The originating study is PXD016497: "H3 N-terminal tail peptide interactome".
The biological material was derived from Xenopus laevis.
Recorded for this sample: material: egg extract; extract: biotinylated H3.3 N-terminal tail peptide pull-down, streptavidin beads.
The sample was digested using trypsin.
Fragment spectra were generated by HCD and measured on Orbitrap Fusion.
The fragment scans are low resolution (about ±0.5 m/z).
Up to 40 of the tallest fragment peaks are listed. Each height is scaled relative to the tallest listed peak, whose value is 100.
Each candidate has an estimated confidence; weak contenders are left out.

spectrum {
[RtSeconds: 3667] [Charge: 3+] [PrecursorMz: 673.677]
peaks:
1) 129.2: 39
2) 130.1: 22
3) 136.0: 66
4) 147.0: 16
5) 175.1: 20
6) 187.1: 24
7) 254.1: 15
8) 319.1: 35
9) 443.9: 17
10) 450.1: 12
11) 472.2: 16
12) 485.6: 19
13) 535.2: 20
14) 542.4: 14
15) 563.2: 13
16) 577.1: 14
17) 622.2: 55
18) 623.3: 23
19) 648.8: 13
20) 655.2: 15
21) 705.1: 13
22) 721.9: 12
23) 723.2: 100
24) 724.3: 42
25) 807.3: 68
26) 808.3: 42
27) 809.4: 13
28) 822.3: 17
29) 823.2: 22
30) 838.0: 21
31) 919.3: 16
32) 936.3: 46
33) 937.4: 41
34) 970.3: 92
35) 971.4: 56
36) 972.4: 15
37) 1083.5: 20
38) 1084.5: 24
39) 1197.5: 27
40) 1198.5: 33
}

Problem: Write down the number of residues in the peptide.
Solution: The peptide is 18 residues long.

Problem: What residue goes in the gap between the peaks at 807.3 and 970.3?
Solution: Observed 163.0, residue mass 163.1, matched to tyrosine (Y).

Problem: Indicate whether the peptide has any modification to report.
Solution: None to report.

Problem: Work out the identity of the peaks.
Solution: 129.2 -> a(1) | 136.0 -> imm. Y | 175.1 -> y(1) | 254.1 -> b(2) | 319.1 -> y(3) | 450.1 -> b(4) | 485.6 -> b(8)++ | 535.2 -> y(5) | 542.4 -> b(9)++ | 563.2 -> b(5) | 622.2 -> y(6) | 623.3 -> y(6) 13C | 648.8 -> b(11)++ | 655.2 -> y(12)-H2O++ | 705.1 -> y(7)-H2O | 723.2 -> y(7) | 724.3 -> y(7) 13C | 807.3 -> b(7) | 808.3 -> b(7) 13C | 822.3 -> y(8) | 919.3 -> y(9)-NH3 | 936.3 -> y(9) | 970.3 -> b(8) | 971.4 -> b(8) 13C | 1083.5 -> b(9) | 1197.5 -> b(10)

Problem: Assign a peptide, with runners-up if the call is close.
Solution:
#1 RPPVLEDYINVTSTDGSR, 0.99

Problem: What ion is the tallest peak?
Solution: What appears at m/z 723.2 is y(7), namely the last 7 residues (TSTDGSR), charge 1+.